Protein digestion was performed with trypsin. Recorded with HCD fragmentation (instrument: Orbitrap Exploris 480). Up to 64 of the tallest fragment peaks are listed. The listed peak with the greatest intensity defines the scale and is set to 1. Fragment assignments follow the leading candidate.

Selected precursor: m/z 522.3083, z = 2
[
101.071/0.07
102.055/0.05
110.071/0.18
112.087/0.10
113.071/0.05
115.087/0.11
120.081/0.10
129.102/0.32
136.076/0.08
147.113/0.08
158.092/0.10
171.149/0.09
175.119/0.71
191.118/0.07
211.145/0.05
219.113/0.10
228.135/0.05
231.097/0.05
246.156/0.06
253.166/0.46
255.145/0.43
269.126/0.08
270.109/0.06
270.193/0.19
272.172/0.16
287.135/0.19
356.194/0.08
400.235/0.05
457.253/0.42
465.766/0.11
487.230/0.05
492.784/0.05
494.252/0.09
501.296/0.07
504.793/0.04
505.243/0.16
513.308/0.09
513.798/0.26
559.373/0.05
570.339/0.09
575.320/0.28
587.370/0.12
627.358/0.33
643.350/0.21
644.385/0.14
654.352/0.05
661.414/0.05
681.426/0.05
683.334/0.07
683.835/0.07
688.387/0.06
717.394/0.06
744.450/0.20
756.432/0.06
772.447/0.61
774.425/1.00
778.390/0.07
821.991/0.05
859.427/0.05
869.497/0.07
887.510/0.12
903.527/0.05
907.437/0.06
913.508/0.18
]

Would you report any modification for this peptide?
No, there is none to report.

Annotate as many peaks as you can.
175.119 is y1 +R, 272.172 is y2 +P, 400.235 is y3 +Q, 457.253 is y4 +G, 570.339 is y5 +I, 627.358 is y6 +G, 774.425 is y7 +F, 465.766 is y8(2+) +R, 270.193 is b2 +LR, 587.370 is b5 +FGI, 644.385 is b6 +G, 772.447 is b7 +Q, 869.497 is b8 +P, 158.092 is y1-NH3, 255.145 is y2-NH3, 913.508 is y8-NH3, 253.166 is b2-NH3, 559.373 is a5, 744.450 is a7, 513.308 is parent-H2O(2+), 513.798 is parent-NH3(2+), 228.135 is int GIG, 356.194 is int GIGQ, 101.071 is immonium Q, 112.087 is immonium R-NH3, 120.081 is immonium F

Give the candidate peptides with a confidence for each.
* LRFGIGQPR (confidence 0.99)

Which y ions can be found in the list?
y1, y2, y3, y4, y5, y6, y7 and y8.

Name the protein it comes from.
Peptidyl-tRNA hydrolase (pth, B2UPQ2), residues 130 to 138.

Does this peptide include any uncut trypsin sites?
Cleavage did not occur after R2; the total is 1.